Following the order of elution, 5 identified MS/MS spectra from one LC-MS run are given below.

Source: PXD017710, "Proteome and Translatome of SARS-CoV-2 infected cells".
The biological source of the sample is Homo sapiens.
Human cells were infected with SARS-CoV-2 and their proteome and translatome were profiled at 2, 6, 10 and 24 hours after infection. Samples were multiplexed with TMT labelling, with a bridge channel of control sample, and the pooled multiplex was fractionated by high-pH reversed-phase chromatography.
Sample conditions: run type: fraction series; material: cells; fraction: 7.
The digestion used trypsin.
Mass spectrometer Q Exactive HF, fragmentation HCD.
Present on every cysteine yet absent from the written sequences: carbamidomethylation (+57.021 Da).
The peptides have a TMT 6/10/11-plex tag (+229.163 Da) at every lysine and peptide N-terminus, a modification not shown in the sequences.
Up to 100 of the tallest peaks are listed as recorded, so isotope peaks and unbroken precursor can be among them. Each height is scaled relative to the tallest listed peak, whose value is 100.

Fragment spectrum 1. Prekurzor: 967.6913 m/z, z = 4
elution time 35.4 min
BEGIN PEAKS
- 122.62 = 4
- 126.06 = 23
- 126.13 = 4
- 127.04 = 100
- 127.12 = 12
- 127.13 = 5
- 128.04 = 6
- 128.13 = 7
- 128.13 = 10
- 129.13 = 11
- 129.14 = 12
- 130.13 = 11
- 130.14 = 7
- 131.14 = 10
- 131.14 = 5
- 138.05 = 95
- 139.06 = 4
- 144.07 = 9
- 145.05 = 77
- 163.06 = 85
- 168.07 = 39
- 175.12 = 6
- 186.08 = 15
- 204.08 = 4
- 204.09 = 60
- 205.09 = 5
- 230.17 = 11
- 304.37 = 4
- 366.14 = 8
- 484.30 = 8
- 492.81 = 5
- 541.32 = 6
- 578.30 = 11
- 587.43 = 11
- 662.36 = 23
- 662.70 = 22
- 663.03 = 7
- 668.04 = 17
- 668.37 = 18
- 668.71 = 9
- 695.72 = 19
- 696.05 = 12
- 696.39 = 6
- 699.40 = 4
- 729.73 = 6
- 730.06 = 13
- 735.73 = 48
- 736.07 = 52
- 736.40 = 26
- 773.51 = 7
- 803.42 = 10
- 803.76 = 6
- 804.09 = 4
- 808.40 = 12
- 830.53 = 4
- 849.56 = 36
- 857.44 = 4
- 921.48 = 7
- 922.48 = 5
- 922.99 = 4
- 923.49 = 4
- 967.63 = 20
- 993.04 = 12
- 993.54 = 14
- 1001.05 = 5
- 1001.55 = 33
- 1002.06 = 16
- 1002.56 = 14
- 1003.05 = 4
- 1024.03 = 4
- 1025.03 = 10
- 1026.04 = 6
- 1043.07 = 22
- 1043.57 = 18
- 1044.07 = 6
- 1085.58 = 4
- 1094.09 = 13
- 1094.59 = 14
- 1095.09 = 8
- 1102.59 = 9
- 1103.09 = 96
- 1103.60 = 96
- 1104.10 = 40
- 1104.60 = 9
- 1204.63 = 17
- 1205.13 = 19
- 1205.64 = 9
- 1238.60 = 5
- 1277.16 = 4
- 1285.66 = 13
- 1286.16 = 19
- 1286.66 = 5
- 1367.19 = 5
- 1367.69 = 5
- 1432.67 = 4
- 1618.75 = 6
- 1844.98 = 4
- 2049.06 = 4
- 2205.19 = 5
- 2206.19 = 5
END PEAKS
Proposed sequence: KWGHN[Glycan:HexNAc2Hex9]ITEFQQR at M+1
ID confidence: 0.90
Measured neutral mass: 3866.736 Da (M+1 peak)
Explained peaks:
126.13 reporter ion
127.12 reporter ion
127.13 reporter ion
128.13 reporter ion
128.13 reporter ion
129.13 reporter ion
129.14 reporter ion
130.13 reporter ion
130.14 reporter ion
131.14 reporter ion
131.14 reporter ion
138.05 HexNAc fragment oxonium
139.06 HexNAc fragment oxonium isotope
144.07 HexNAc fragment oxonium
168.07 HexNAc-2H2O oxonium
175.12 y1
186.08 HexNAc-H2O oxonium
204.09 HexNAc oxonium
205.09 HexNAc oxonium isotope
230.17 cleaved tag
366.14 HexHexNAc oxonium
484.30 b4 2+
541.32 b5 2+
578.30 y4
587.43 b1
668.04 Y0 3+
668.37 Y0 3+ isotope
668.71 Y0 3+ 2nd isotope
735.73 Y1 3+
736.07 Y1 3+ isotope
736.40 Y1 3+ 2nd isotope
773.51 b2
803.42 Y2 3+
803.76 Y2 3+ isotope
804.09 Y2 3+ 2nd isotope
808.40 y6
830.53 b3
857.44 Y3 3+
921.48 y7
922.48 y7 isotope
923.49 y7 2nd isotope
1001.55 Y0 2+
1002.06 Y0 2+ isotope
1002.56 Y0 2+ 2nd isotope
1003.05 Y0 2+ 3rd isotope
1103.09 Y1 2+
1103.60 Y1 2+ isotope
1104.10 Y1 2+ 2nd isotope
1104.60 Y1 2+ 3rd isotope
1204.63 Y2 2+
1205.13 Y2 2+ isotope
1205.64 Y2 2+ 2nd isotope
1285.66 Y3 2+
1286.16 Y3 2+ isotope
1286.66 Y3 2+ 2nd isotope
2205.19 Y1
2206.19 Y1 isotope

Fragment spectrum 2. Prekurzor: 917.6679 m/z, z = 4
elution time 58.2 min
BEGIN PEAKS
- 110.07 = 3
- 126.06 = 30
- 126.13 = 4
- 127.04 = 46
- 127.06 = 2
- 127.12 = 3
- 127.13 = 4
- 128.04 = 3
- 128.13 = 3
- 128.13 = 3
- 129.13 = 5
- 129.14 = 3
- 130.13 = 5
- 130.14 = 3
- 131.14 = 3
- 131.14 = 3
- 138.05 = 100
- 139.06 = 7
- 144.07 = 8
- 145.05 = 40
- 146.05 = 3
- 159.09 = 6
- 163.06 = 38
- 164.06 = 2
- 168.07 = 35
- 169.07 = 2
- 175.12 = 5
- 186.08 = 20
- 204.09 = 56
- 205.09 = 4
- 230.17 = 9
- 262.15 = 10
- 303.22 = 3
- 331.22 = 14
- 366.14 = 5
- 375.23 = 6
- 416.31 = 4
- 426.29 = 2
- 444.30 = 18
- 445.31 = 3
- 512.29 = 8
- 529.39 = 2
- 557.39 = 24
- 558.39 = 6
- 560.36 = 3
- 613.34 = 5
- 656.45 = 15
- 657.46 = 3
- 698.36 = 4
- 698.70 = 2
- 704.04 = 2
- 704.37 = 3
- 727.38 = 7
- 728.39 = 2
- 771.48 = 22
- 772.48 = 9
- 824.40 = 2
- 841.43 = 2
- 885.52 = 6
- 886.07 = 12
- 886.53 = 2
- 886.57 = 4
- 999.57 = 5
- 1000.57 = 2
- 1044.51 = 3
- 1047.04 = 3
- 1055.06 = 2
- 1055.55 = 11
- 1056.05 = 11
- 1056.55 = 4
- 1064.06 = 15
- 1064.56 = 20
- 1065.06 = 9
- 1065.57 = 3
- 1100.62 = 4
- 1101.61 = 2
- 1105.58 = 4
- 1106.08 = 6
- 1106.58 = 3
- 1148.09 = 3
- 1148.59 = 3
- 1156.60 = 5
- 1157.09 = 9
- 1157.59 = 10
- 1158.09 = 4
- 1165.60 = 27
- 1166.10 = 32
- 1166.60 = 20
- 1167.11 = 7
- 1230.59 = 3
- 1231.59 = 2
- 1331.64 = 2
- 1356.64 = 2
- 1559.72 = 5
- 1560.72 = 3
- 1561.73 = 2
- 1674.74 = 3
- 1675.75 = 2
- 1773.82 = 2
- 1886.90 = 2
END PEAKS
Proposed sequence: TILVDNNTWNNTHISR, carrying an N-glycan of composition HexNAc2Hex7 (+1540.529 Da) at an undetermined site
ID confidence: 0.90
Measured neutral mass: 3666.642 Da
Explained peaks:
110.07 immonium H
126.13 reporter ion
127.12 reporter ion
127.13 reporter ion
128.13 reporter ion
128.13 reporter ion
129.13 reporter ion
129.14 reporter ion
130.13 reporter ion
130.14 reporter ion
131.14 reporter ion
131.14 reporter ion
138.05 HexNAc fragment oxonium
139.06 HexNAc fragment oxonium isotope
144.07 HexNAc fragment oxonium
159.09 immonium W
168.07 HexNAc-2H2O oxonium
169.07 HexNAc-2H2O oxonium isotope
175.12 y1
186.08 HexNAc-H2O oxonium
204.09 HexNAc oxonium
205.09 HexNAc oxonium isotope
230.17 cleaved tag
262.15 y2
303.22 a1
331.22 b1
366.14 HexHexNAc oxonium
375.23 y3
416.31 a2
426.29 b2-H2O
444.30 b2
445.31 b2 isotope
512.29 y4
529.39 a3
557.39 b3
558.39 b3 isotope
613.34 y5
656.45 b4
657.46 b4 isotope
727.38 y6
728.39 y6 isotope
771.48 b5
772.48 b5 isotope
824.40 y7-NH3
841.43 y7
885.52 b6
886.53 b6 isotope
999.57 b7
1000.57 b7 isotope
1064.06 Y0 2+
1064.56 Y0 2+ isotope
1065.06 Y0 2+ 2nd isotope
1065.57 Y0 2+ 3rd isotope
1100.62 b8
1101.61 b8 isotope
1165.60 Y1 2+
1166.10 Y1 2+ isotope
1166.60 Y1 2+ 2nd isotope
1167.11 Y1 2+ 3rd isotope
1356.64 y11

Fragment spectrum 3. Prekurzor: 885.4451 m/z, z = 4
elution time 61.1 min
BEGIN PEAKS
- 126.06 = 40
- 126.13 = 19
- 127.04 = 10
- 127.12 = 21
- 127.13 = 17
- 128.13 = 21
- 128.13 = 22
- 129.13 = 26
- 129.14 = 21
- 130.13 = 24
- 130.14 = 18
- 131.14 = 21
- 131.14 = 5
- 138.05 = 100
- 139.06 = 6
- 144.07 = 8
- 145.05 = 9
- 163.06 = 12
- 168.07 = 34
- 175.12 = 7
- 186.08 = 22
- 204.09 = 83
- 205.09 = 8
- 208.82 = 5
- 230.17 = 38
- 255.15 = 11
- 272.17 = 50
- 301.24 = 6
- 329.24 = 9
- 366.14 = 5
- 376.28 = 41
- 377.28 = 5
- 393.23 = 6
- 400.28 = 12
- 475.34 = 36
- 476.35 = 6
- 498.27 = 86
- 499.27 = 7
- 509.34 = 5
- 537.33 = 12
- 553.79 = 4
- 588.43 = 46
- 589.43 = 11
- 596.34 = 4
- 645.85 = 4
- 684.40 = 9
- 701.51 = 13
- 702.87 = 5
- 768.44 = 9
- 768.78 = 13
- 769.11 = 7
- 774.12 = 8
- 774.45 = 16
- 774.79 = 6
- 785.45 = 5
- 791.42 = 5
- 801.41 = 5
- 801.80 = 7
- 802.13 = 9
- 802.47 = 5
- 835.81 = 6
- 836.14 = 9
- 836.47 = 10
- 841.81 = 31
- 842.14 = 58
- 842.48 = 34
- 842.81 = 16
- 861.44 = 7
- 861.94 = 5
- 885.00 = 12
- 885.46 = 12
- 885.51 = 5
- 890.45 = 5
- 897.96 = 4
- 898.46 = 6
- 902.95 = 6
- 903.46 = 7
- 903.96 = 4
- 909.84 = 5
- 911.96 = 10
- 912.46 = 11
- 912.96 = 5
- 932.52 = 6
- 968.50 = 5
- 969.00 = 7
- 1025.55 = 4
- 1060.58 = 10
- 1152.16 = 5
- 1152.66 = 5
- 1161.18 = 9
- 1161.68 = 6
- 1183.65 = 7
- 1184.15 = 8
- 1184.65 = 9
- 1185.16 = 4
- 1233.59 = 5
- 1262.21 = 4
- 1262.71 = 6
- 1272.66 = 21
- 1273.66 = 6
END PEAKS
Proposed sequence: YTGTRPSNLAN[Glycan:HexNAc2Hex5]NTILVK at M+2
ID confidence: 0.90
Measured neutral mass: 3537.751 Da (M+2 peak)
Explained peaks:
126.13 reporter ion
127.12 reporter ion
127.13 reporter ion
128.13 reporter ion
128.13 reporter ion
129.13 reporter ion
129.14 reporter ion
130.13 reporter ion
130.14 reporter ion
131.14 reporter ion
131.14 reporter ion
138.05 HexNAc fragment oxonium
139.06 HexNAc fragment oxonium isotope
144.07 HexNAc fragment oxonium
168.07 HexNAc-2H2O oxonium
186.08 HexNAc-H2O oxonium
204.09 HexNAc oxonium
205.09 HexNAc oxonium isotope
230.17 cleaved tag
366.14 HexHexNAc oxonium
376.28 y1
377.28 y1 isotope
393.23 b1
475.34 y2
476.35 y2 isotope
553.79 b8 2+
588.43 y3
589.43 y3 isotope
645.85 b10 2+
701.51 y4
702.87 b11 2+
774.12 Y0 3+
774.45 Y0 3+ isotope
774.79 Y0 3+ 2nd isotope
791.42 b5-NH3
801.41 b13-H2O 2+
841.81 Y1 3+
842.14 Y1 3+ isotope
842.48 Y1 3+ 2nd isotope
842.81 Y1 3+ 3rd isotope
1262.21 Y1 2+
1262.71 Y1 2+ isotope

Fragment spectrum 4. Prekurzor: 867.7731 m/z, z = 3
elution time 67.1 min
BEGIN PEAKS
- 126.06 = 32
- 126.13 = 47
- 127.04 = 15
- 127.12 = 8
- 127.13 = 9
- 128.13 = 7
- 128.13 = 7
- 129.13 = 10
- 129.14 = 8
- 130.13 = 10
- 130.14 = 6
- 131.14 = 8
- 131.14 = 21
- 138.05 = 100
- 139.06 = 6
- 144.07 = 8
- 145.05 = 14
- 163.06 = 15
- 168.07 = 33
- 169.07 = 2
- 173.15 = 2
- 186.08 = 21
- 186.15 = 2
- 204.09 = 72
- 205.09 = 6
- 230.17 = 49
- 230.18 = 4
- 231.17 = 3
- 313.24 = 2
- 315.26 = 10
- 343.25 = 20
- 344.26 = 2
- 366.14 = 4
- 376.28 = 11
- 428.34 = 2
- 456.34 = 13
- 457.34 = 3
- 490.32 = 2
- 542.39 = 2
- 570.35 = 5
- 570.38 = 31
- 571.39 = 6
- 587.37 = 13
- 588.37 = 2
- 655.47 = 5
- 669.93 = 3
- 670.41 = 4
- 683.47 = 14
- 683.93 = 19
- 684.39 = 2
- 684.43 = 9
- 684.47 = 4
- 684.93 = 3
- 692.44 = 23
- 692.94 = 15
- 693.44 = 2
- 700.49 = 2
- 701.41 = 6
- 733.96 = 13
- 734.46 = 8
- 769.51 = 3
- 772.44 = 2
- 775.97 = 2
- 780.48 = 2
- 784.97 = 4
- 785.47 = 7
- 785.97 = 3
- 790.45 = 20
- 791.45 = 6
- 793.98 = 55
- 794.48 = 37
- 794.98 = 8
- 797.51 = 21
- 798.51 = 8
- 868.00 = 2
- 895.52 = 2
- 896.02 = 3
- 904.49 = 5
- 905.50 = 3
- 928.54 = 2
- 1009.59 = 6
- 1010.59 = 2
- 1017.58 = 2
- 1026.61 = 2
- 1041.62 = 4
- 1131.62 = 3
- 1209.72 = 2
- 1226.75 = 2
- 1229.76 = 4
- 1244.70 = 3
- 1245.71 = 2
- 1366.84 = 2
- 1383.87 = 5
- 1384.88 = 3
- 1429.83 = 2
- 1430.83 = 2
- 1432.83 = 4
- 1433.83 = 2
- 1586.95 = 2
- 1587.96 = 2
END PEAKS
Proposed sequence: LLNINPN[Glycan:HexNAc2Hex5]K at M+1
ID confidence: 0.90
Measured neutral mass: 2600.297 Da (M+1 peak)
Explained peaks:
126.13 reporter ion
127.12 reporter ion
127.13 reporter ion
128.13 reporter ion
128.13 reporter ion
129.13 reporter ion
129.14 reporter ion
130.13 reporter ion
130.14 reporter ion
131.14 reporter ion
131.14 reporter ion
138.05 HexNAc fragment oxonium
139.06 HexNAc fragment oxonium isotope
144.07 HexNAc fragment oxonium
168.07 HexNAc-2H2O oxonium
169.07 HexNAc-2H2O oxonium isotope
186.08 HexNAc-H2O oxonium
204.09 HexNAc oxonium
205.09 HexNAc oxonium isotope
230.17 cleaved tag
231.17 cleaved tag isotope
315.26 a1
343.25 b1
344.26 b1 isotope
366.14 HexHexNAc oxonium
376.28 y1
428.34 a2
456.34 b2
457.34 b2 isotope
490.32 y2
542.39 a3
570.35 y3-NH3
570.38 b3
571.39 b3 isotope
587.37 y3
588.37 y3 isotope
655.47 a4
683.47 b4
684.39 y4-NH3
692.44 Y0 2+
692.94 Y0 2+ isotope
693.44 Y0 2+ 2nd isotope
701.41 y4
769.51 a5
780.48 b5-NH3
793.98 Y1 2+
794.48 Y1 2+ isotope
794.98 Y1 2+ 2nd isotope
797.51 b5
798.51 b5 isotope
895.52 Y2 2+
896.02 Y2 2+ isotope
928.54 y6
1041.62 y7
1383.87 Y0
1384.88 Y0 isotope
1586.95 Y1
1587.96 Y1 isotope

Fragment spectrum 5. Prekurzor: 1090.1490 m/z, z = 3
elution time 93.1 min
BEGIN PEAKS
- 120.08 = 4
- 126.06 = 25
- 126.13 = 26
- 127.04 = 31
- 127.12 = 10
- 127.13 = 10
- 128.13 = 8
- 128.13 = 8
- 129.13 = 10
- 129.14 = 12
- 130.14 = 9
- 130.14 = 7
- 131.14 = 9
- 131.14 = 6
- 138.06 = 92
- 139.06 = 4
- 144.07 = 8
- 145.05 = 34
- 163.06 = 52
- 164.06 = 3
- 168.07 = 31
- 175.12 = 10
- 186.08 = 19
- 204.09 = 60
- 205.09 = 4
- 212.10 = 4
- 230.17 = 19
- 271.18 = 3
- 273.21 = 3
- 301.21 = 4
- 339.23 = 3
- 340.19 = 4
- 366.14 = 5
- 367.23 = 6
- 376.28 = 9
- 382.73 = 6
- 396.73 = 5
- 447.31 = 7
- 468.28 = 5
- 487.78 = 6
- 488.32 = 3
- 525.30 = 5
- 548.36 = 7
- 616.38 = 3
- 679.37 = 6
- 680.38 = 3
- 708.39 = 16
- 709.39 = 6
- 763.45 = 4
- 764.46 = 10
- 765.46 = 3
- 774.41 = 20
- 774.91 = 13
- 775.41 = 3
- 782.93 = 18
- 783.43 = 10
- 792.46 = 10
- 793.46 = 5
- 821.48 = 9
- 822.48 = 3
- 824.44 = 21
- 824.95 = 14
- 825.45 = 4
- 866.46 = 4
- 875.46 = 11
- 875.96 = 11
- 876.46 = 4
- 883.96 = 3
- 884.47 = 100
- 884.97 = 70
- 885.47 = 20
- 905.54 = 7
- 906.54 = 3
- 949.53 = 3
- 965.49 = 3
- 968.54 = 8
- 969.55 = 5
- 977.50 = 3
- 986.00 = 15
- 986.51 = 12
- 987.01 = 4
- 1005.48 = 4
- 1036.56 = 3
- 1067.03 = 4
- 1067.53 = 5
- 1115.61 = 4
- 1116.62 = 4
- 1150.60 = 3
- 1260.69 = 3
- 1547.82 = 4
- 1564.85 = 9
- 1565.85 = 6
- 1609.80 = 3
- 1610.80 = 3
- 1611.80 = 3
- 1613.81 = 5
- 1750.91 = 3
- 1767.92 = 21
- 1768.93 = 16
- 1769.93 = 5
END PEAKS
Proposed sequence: AN[Glycan:HexNAc2Hex8]NSWFQSILR at M+1
ID confidence: 0.90
Measured neutral mass: 3267.425 Da (M+1 peak)
Explained peaks:
120.08 immonium F
126.13 reporter ion
127.12 reporter ion
127.13 reporter ion
128.13 reporter ion
128.13 reporter ion
129.13 reporter ion
129.14 reporter ion
130.14 reporter ion
130.14 reporter ion
131.14 reporter ion
131.14 reporter ion
138.06 HexNAc fragment oxonium
139.06 HexNAc fragment oxonium isotope
144.07 HexNAc fragment oxonium
168.07 HexNAc-2H2O oxonium
175.12 y1
186.08 HexNAc-H2O oxonium
204.09 HexNAc oxonium
205.09 HexNAc oxonium isotope
230.17 cleaved tag
271.18 y2-NH3
273.21 a1
301.21 b1
366.14 HexHexNAc oxonium
488.32 y4
616.38 y5
763.45 y6
782.93 Y0 2+
783.43 Y0 2+ isotope
884.47 Y1 2+
884.97 Y1 2+ isotope
885.47 Y1 2+ 2nd isotope
949.53 y7
986.00 Y2 2+
986.51 Y2 2+ isotope
987.01 Y2 2+ 2nd isotope
1036.56 y8
1067.03 Y3 2+
1067.53 Y3 2+ isotope
1150.60 y9
1564.85 Y0
1565.85 Y0 isotope
1767.92 Y1
1768.93 Y1 isotope
1769.93 Y1 2nd isotope